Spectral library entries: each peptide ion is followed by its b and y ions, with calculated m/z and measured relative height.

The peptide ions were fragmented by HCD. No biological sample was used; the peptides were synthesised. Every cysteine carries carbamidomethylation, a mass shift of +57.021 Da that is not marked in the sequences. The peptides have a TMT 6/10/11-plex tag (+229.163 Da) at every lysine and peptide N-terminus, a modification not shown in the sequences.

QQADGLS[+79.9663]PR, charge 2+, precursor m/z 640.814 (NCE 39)
> 175.119 = 669 y1
> 272.172 = 999 y2
> 358.229 = 270 b1
> 486.287 = 160 b2
> 557.324 = 100 b3
> 672.351 = 639 b4
> 729.373 = 240 b5
> 842.457 = 100 b6

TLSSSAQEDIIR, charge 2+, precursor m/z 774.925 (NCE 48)
> 175.119 = 999 y1
> 288.203 = 160 y2
> 331.218 = 539 b1
> 401.287 = 629 y3
> 444.302 = 250 b2
> 516.314 = 140 y4
> 531.334 = 220 b3
> 618.366 = 190 b4
> 645.357 = 30 y5
> 705.398 = 280 b5
> 776.435 = 120 b6
> 844.452 = 30 y7
> 904.494 = 70 b7
> 931.484 = 20 y8
> 1018.516 = 40 y9
> 1033.536 = 30 b8
> 1105.548 = 30 y10
> 1148.563 = 100 b9
> 1218.632 = 20 y11
> 1374.731 = 20 b11

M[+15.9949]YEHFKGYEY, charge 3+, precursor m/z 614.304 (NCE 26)
> 182.081 = 185 y1
> 311.124 = 74 y2
> 377.206 = 37 b1
> 403.689 = 999 b4 2+
> 474.187 = 37 y3
> 477.223 = 222 b5 2+
> 518.271 = 111 y6 2+
> 531.209 = 37 y4
> 540.269 = 111 b2
> 586.801 = 444 y7 2+
> 655.852 = 555 b6 2+
> 669.312 = 518 b3
> 684.363 = 185 b7 2+
> 732.854 = 74 y9 2+
> 765.894 = 259 b8 2+
> 806.370 = 333 b4
> 830.416 = 222 b9 2+
> 888.466 = 740 y5
> 1035.535 = 851 y6
> 1172.594 = 111 y7

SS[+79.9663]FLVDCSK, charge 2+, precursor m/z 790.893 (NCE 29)
> 317.202 = 340 b1
> 376.276 = 270 y1
> 463.308 = 160 y2
> 484.201 = 230 b2
> 623.338 = 999 y3
> 631.269 = 60 b3
> 738.365 = 539 y4
> 744.353 = 210 b4
> 837.434 = 350 y5
> 843.422 = 190 b5
> 950.518 = 210 y6
> 958.448 = 190 b6
> 1097.586 = 300 y7

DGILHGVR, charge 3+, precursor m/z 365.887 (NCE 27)
> 175.119 = 240 y1
> 234.638 = 819 y4 2+
> 274.187 = 30 y2
> 291.180 = 150 y5 2+
> 331.209 = 869 y3
> 345.197 = 80 b1
> 376.232 = 40 y7 2+
> 383.226 = 70 b5 2+
> 402.219 = 330 b2
> 411.737 = 60 b6 2+
> 468.268 = 739 y4
> 515.303 = 999 b3
> 581.352 = 110 y5
> 628.387 = 539 b4

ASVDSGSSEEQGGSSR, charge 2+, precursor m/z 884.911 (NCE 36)
> 175.119 = 160 y1
> 262.151 = 30 y2
> 301.207 = 320 b1
> 388.239 = 230 b2
> 406.204 = 40 y4
> 463.226 = 40 y5
> 487.308 = 160 b3
> 591.284 = 270 y6
> 602.335 = 809 b4
> 689.367 = 90 b5
> 720.327 = 210 y7
> 746.388 = 80 b6
> 833.420 = 130 b7
> 849.370 = 30 y8
> 920.452 = 40 b8
> 936.402 = 80 y9
> 1023.434 = 30 y10
> 1049.495 = 200 b9
> 1080.455 = 140 y11
> 1167.487 = 999 y12
> 1178.537 = 230 b10
> 1282.514 = 270 y13
> 1306.596 = 100 b11
> 1363.617 = 40 b12
> 1381.583 = 140 y14
> 1468.615 = 360 y15
> 1594.703 = 80 b15